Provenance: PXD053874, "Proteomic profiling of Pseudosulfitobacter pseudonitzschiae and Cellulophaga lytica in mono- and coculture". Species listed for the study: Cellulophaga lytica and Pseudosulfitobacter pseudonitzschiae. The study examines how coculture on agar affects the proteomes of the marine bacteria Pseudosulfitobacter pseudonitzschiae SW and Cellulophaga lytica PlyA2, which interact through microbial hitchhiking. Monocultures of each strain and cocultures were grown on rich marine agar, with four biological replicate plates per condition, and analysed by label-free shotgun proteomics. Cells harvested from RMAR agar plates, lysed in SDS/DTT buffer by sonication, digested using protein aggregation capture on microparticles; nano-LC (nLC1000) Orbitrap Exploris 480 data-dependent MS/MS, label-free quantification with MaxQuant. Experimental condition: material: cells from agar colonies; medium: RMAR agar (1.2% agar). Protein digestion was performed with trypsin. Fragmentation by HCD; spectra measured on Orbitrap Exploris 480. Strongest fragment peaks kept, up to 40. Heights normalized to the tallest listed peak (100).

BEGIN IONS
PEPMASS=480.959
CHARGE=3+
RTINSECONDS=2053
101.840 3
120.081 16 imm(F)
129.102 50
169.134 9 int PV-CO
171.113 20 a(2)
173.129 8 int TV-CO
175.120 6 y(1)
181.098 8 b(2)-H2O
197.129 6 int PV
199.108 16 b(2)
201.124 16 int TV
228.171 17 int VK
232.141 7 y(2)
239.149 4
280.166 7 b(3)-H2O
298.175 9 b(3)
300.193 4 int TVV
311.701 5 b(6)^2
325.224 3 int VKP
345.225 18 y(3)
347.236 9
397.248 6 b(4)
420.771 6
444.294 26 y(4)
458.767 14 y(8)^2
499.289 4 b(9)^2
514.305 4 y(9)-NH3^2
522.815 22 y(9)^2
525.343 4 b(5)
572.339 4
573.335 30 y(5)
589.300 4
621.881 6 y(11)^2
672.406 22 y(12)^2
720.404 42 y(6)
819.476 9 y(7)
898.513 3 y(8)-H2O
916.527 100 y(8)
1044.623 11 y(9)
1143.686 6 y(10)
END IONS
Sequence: PTVVKPVFEVIGR [confident, 99%]
PTMs: none
Molecular formula: C68H113N17O17
Monoisotopic mass: 1439.8500 Da
Share of listed intensity explained: 86%
Cleavages seen: 12 of 12
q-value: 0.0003
Protein match: Malic protein NAD-binding protein (Celly_1875, F0RCK1)
Organism: Cellulophaga lytica
Residues whose order the peaks leave open: none